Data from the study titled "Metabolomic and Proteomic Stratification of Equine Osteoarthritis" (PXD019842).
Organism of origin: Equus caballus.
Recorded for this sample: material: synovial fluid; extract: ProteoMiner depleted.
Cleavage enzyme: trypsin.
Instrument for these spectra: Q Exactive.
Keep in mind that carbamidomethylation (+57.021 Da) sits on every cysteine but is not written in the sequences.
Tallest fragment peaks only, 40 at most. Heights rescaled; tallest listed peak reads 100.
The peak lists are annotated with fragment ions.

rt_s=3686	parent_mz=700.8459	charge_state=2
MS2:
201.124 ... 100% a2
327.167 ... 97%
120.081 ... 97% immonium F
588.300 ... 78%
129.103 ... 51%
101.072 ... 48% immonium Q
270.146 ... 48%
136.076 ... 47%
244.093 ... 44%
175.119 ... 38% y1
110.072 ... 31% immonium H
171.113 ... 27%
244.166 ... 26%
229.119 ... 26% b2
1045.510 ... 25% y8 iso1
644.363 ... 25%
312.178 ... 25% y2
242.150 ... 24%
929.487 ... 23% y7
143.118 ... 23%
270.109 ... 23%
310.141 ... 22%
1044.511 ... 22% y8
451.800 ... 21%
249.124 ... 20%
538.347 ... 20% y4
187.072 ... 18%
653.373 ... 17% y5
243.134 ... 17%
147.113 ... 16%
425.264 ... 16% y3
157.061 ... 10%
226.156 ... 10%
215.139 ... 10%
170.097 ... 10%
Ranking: {"DLQDFEDILHR": "99%"}
Formula: C61H93N17O21
Bond coverage: 8 of 10
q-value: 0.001
Protein: Fibrinogen gamma chain (FGG, F6W2Y1)
Residues: 65-75